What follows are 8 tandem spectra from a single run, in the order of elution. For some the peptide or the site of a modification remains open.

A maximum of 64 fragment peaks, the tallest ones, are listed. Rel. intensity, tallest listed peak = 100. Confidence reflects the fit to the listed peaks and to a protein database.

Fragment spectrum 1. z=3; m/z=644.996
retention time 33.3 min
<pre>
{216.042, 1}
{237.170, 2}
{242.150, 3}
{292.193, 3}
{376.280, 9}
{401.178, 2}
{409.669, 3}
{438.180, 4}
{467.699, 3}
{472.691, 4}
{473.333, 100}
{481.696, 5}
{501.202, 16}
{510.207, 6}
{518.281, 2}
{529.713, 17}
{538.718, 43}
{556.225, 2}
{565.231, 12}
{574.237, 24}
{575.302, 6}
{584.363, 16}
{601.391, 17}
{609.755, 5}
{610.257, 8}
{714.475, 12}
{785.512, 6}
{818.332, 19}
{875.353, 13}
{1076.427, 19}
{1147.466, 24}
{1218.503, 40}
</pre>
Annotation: 376.280 [y1], 473.333 [y2], 237.170 [y2++], 601.391 [y3], 714.475 [y4], 785.512 [y5], 518.281 [b4], 575.302 [b5], 818.332 [b6], 875.353 [b7], 1076.427 [b10], 1147.466 [b11], 1218.503 [b12], 584.363 [y3-NH3], 242.150 [LQ internal], 216.042 [imm Y(ph)]
Ranked matches: {"[TMT6plex]-GSSGGY[Phospho]GSGGAALQPK[TMT6plex] as its M+1 isotope": "99%"}

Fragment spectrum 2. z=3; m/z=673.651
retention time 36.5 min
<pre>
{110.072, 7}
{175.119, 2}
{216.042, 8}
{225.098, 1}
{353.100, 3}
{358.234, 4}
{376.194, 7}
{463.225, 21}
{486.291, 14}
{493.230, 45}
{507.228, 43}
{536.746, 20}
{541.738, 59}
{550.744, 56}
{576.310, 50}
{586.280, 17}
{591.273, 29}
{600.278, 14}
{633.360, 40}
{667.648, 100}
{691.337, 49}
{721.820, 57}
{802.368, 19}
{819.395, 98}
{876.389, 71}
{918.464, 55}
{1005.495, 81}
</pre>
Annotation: 175.119 [y1], 376.194 [y4], 463.225 [y5], 576.310 [y6], 691.337 [y7], 819.395 [y8], 918.464 [y9], 1005.495 [y10], 358.234 [b1], 486.291 [b2], 633.360 [b3], 876.389 [b4], 507.228 [b5++], 550.744 [b6++], 600.278 [b7++], 721.820 [b9++], 802.368 [y8-NH3], 541.738 [b6-H2O++], 591.273 [b7-H2O++], 667.648 [precursor-NH3+++], 225.098 [HS internal], 110.072 [imm H], 216.042 [imm Y(ph)]
Ranked matches: {"[TMT6plex]-QQFY[Phospho]HSVQDLSGGSR as its M+1 isotope": "99%"}

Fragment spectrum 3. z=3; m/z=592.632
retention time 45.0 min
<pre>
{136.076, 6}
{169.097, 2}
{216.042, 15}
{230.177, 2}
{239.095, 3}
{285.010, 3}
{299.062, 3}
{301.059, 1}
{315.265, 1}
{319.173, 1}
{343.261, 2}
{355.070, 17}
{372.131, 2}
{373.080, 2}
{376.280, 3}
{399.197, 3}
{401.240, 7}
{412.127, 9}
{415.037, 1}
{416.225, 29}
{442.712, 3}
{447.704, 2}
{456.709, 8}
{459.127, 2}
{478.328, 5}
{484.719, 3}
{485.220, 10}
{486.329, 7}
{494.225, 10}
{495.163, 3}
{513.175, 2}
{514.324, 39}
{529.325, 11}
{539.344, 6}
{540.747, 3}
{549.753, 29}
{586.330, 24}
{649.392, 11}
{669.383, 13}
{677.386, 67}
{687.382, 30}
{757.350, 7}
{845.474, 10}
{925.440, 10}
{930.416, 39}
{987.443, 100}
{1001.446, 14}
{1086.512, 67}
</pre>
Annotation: 319.173 [y3], 416.225 [y4], 586.330 [y6], 687.382 [y7], 930.416 [y8], 1001.446 [y9], 549.753 [y10++], 401.240 [b2], 514.324 [b3], 677.386 [b4], 845.474 [b6], 399.197 [y4-NH3], 456.709 [y8-H2O++], 540.747 [y10-H2O++], 486.329 [a3], 649.392 [a4], 169.097 [PA internal], 412.127 [PAY[Phospho] internal], 513.175 [PAY[Phospho]T internal], 136.076 [imm Y], 216.042 [imm Y(ph)]
Ranked matches: {"[TMT6plex]-NGLYPAY[Phospho]TGLPGSR as its M+1 isotope": "98%"}

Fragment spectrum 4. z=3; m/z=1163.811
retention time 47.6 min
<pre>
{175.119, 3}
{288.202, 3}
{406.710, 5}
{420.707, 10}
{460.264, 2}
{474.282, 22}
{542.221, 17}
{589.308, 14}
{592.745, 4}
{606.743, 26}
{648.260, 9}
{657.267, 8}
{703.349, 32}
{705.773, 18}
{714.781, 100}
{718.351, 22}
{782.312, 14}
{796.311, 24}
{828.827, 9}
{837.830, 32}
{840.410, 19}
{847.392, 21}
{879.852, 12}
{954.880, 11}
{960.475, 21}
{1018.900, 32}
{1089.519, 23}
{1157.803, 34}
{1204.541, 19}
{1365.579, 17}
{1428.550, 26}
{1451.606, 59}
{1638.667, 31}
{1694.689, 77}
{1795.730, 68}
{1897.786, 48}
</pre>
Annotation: 175.119 [y1], 288.202 [y2], 474.282 [y3], 589.308 [y4], 718.351 [y5], 847.392 [y6], 960.475 [y7], 1089.519 [y8], 1204.541 [y9], 1451.606 [y11], 1694.689 [y14], 1795.730 [y15], 460.264 [b2], 703.349 [b4], 840.410 [b5], 420.707 [b5++], 542.221 [b6++], 606.743 [b7++], 657.267 [b8++], 1428.550 [b9], 714.781 [b9++], 796.311 [b10++], 1018.900 [b15++], 782.312 [y12-NH3++], 648.260 [b8-H2O++], 705.773 [b9-H2O++], 837.830 [b11-H2O++]
Ranked matches: {"[TMT6plex]-TEQDHY[Phospho]ETDYTTGGESC[Carbamidomethyl]DELEEDWIR as its M+2 isotope": "99%"}

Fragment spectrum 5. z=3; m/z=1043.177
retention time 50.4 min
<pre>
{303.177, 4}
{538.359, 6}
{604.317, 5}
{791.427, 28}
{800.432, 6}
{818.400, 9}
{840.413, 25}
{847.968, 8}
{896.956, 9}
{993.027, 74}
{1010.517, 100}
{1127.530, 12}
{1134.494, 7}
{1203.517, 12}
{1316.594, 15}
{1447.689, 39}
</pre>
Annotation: 303.177 [y2], 818.400 [y7], 840.413 [y12++], 896.956 [y13++], 604.317 [b4], 1134.494 [b8], 1447.689 [b11], 1127.530 [y10-H3PO4], 791.427 [y12-H3PO4++], 847.968 [y13-H3PO4++], 1203.517 [b9-H2O], 1316.594 [b10-H2O], 993.027 [b14-H3PO4++]
Ranked matches: {"[TMT6plex]-ASSESSY[Phospho]LSILPK[TMT6plex]T[Phospho]PEGISEEQR as its M+1 isotope": "85%"}

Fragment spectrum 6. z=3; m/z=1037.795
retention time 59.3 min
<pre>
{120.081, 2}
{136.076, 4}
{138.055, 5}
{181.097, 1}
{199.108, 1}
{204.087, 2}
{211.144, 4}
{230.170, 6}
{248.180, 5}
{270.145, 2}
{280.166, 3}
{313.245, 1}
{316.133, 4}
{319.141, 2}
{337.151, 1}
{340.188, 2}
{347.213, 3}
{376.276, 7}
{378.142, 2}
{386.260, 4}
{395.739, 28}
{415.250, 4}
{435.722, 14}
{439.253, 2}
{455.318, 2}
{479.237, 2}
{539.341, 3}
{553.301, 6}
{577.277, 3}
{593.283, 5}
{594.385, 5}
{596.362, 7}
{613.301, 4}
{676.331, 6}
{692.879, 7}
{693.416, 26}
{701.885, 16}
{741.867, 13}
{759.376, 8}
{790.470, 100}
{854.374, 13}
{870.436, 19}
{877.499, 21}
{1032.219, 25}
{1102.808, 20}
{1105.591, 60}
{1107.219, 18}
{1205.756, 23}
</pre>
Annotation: 376.276 [y1], 539.341 [y2], 596.362 [y3], 693.416 [y4], 347.213 [y4++], 790.470 [y5], 395.739 [y5++], 877.499 [y6], 439.253 [y6++], 1105.591 [y8], 553.301 [y8++], 701.885 [y11++], 854.374 [b4], 692.879 [y11-H2O++], 181.097 [PT-H2O internal], 199.108 [PT internal], 211.144 [PL internal], 270.145 [PTA internal], 316.133 [SPM internal], 613.301 [PLSPMS internal], 120.081 [imm F], 136.076 [imm Y], 230.170 [intact tag]
Ranked matches: {"[TMT6plex]-Y[Phospho]AYFN[Deamidated]GC[Carbamidomethyl]S[Phospho]SPTAPLSPMSPPGYK[TMT6plex]": "40%", "[TMT6plex]-Y[Phospho]AYFNGC[Carbamidomethyl]SSPTAPLS[Phospho]PMSPPGYK[TMT6plex] as its M+1 isotope": "15%", "[TMT6plex]-YAY[Phospho]FNGC[Carbamidomethyl]SSPTAPLS[Phospho]PMSPPGYK[TMT6plex] as its M+1 isotope": "15%", "[TMT6plex]-Y[Phospho]AYFNGC[Carbamidomethyl]SS[Phospho]PTAPLSPMSPPGYK[TMT6plex] as its M+1 isotope": "5%"}

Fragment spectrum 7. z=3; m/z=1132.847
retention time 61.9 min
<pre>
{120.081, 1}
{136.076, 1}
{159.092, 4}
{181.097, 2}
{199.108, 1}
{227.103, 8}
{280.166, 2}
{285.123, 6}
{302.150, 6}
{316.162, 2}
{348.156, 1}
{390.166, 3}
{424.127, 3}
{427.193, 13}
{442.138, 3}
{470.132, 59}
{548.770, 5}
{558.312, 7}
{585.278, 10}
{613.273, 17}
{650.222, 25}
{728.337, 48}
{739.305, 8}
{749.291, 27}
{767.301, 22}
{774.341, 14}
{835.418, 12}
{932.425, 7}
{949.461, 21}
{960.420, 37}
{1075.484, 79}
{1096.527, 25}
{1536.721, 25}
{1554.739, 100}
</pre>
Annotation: 302.150 [y2], 728.337 [y7], 1075.484 [y10], 558.312 [b3], 835.418 [b5], 949.461 [b6], 1096.527 [b7], 1554.739 [b12], 613.273 [y6-H2O], 960.420 [y9-H2O], 932.425 [b6-NH3], 1536.721 [b12-H2O], 181.097 [PT-H2O internal], 199.108 [PT internal], 227.103 [PE internal], 348.156 [PSY internal], 424.127 [Y[Phospho]PT-H2O internal], 427.193 [PGSGQ internal], 442.138 [Y[Phospho]PT internal], 470.132 [PEY[Phospho] internal], 767.301 [PEY[Phospho]PTV internal], 120.081 [imm F], 136.076 [imm Y], 159.092 [imm W]
Ranked matches: {"[TMT6plex]-EAQYNNFSGNSLPEY[Phospho]PTVPSYPGSGQWP as its M+1 isotope": "70%", "[TMT6plex]-EAQYNNFSGNSLPEYPT[Phospho]VPSYPGSGQWP as its M+1 isotope": "10%"}
Localization is not certain.

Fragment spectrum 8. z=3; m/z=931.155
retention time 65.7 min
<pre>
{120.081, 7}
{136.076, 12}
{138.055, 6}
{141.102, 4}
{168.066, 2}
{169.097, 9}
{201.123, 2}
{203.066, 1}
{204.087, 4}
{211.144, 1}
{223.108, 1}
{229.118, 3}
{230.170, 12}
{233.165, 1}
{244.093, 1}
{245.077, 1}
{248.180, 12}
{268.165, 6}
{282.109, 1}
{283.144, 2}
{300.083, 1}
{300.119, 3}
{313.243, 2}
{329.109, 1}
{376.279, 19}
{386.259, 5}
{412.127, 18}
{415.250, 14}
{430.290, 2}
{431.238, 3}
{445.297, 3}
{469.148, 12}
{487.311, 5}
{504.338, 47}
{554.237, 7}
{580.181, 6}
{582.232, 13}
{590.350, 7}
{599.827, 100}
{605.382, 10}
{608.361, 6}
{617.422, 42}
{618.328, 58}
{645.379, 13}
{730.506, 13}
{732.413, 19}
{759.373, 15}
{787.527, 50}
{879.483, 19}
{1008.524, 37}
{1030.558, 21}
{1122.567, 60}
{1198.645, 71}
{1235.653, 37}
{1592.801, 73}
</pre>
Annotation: 376.279 [y1], 504.338 [y2], 617.422 [y3], 730.506 [y4], 787.527 [y5], 1030.558 [y6], 1198.645 [y8], 599.827 [y8++], 430.290 [b2], 645.379 [b4], 732.413 [b5], 879.483 [b6], 1008.524 [b7], 1122.567 [b8], 1235.653 [b9], 1592.801 [b12], 487.311 [y2-NH3], 141.102 [PA-CO internal], 169.097 [PA internal], 201.123 [LS internal], 229.118 [LD internal], 244.093 [EN internal], 245.077 [DE internal], 412.127 [PAY[Phospho] internal], 469.148 [PAY[Phospho]G internal], 582.232 [PAY[Phospho]GL internal], 120.081 [imm F], 136.076 [imm Y], 230.170 [intact tag]
Ranked matches: {"[TMT6plex]-SLSQSFENLLDEPAY[Phospho]GLIQK[TMT6plex] as its M+1 isotope": "99%"}

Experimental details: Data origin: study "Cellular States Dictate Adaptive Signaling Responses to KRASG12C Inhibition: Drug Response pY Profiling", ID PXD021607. Sample from Homo sapiens. The study asks how KRAS G12C mutant lung cancer cell lines adapt their signaling after short-term treatment with the covalent KRAS G12C inhibitor ARS-1620. Phosphotyrosine peptides from untreated and treated cell lines were enriched, TMT-multiplexed and profiled to compare signaling between epithelial and mesenchymal subtypes. The sample: material: KRAS G12C lung cancer cell lines; genotype: KRAS G12C; extract: phosphotyrosine peptide enrichment (anti-pY-1000 and IMAC). The digesting enzyme was trypsin. Instrument | Q Exactive.